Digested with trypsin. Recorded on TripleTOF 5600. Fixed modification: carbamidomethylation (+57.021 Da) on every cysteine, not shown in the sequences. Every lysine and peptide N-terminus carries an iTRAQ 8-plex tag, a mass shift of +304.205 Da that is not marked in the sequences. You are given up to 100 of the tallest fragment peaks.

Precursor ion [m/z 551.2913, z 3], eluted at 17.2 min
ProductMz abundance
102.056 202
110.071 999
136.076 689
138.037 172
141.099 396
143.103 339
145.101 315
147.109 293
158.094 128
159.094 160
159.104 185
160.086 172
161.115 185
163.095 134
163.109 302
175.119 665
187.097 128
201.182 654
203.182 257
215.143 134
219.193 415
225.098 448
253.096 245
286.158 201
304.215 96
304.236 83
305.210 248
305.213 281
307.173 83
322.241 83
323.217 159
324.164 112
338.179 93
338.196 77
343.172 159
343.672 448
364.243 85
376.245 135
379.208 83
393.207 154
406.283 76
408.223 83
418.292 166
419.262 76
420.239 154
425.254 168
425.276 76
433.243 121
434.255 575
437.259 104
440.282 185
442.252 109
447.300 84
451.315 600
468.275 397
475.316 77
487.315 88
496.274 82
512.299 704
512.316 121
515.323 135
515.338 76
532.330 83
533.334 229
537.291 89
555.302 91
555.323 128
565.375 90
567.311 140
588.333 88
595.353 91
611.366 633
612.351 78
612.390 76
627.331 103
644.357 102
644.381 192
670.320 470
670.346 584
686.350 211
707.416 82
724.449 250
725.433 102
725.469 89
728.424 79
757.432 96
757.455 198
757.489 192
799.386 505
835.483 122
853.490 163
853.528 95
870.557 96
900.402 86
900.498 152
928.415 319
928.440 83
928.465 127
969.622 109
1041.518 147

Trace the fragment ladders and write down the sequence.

Precursor m/z 551.2913 at 3+ works out to 1650.852 Da neutral mass.

The y-ion series, read from the C-terminus, with a start of 19.018 (water plus a proton):
y1 175.119: +156.101 = R
y3 425.254: +250.135 = perhaps H + L/I (order unknown)
y4 512.299: +87.045 = S
y5 611.366: +99.067 = V
y6 724.449: +113.083 = L/I
y7 853.490: +129.041 = E
Remaining mass between the last y ion and MH+: 798.37 = a stretch that the mass alone does not identify

For the b series, read from the N-terminus and start from a proton (1.007):
b1 468.275: +467.268 = Y with the terminal +304.21
b2 555.302: +87.027 = S
b3 670.346: +115.044 = D
b4 799.386: +129.040 = E
b5 928.415: +129.029 = E
b6 1041.518: +113.103 = L/I

Result: YSDEELVS[gap 250.135]R, incomplete where a mass is shown. Leu and Ile weigh the same, so both are written L.

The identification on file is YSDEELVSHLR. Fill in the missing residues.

250.135 Da is HL, whose residues add up to 250.143.
Peptide mass: 1650.852 Da (calculated).

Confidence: confident, 99%
Peak identities: {"110.071": "imm(H)", "512.299": "y4", "136.076": "imm(Y)", "175.119": "y1", "611.366": "y5", "670.346": "b3", "799.386": "b4", "468.275": "b1", "928.415": "b5", "305.213": "cleaved tag", "724.449": "y6", "102.056": "imm(E)", "440.282": "a1", "425.254": "y3", "853.490": "y7", "1041.518": "b6", "158.094": "y1-17", "835.483": "y7-18", "555.302": "b2", "537.291": "b2-18", "707.416": "y6-17"}